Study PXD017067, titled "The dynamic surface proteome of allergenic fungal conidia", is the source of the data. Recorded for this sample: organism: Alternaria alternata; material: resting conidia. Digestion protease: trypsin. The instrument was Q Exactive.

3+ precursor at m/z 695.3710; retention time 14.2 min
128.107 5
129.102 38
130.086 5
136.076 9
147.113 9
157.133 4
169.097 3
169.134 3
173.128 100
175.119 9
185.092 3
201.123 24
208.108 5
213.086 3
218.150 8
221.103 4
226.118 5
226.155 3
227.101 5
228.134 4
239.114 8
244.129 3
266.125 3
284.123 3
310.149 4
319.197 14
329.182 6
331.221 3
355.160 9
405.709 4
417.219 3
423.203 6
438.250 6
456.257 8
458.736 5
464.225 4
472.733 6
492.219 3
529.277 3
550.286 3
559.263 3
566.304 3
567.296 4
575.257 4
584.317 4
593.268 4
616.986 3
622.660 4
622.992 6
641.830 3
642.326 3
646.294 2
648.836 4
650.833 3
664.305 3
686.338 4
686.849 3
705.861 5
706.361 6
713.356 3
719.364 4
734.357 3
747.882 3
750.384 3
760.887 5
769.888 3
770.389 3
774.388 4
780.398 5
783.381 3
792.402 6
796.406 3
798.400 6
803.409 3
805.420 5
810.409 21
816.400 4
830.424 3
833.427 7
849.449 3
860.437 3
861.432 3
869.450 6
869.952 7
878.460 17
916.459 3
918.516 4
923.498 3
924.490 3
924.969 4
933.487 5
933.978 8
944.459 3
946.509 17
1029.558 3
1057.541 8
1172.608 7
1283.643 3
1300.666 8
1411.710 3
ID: TVQPVHDREVLPEQHTAK
How sure: firm, 99%
Formula: C90H146N28O29 | Theoretical neutral mass: 2083.0811 Da | Share of listed intensity explained: 59% | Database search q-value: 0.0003 | Protein: Allergen (AA0117_g257, A0A177DTM5) | Precursor neutral mass: 2083.091 Da | Order taken from the database: T1-V2, P4-V5, H6-R8, E9-V10
Ion assignments: 129.102 y1-H2O+; 130.086 y1-NH3+; 147.113 y1+; 173.128 a2+; 201.123 b2+; 218.150 y2+; 221.103 internal-HT-H2O; 226.118 internal-QP; 227.101 internal-PE; 228.134 internal-VQ; 239.114 internal-HT; 266.125 internal-QH; 310.149 internal-HTA; 319.197 y3+; 329.182 b3+; 355.160 internal-PEQ; 405.709 y7++; 438.250 y4-H2O+; 456.257 y4+; 458.736 b8-NH3++; 492.219 internal-PEQH; 566.304 y5-H2O+; 584.317 y5+; 593.268 internal-PEQHT; 664.305 internal-PEQHTA; 713.356 y6+; 734.357 internal-PVHDRE; 780.398 y13++; 792.402 y7-H2O+; 810.409 y7+; 869.450 y15-H2O++; 869.952 y15-NH3++; 878.460 y15++; 916.459 b8-NH3+; 923.498 y8+; 924.969 b16-H2O++; 933.487 b8+; 933.978 b16++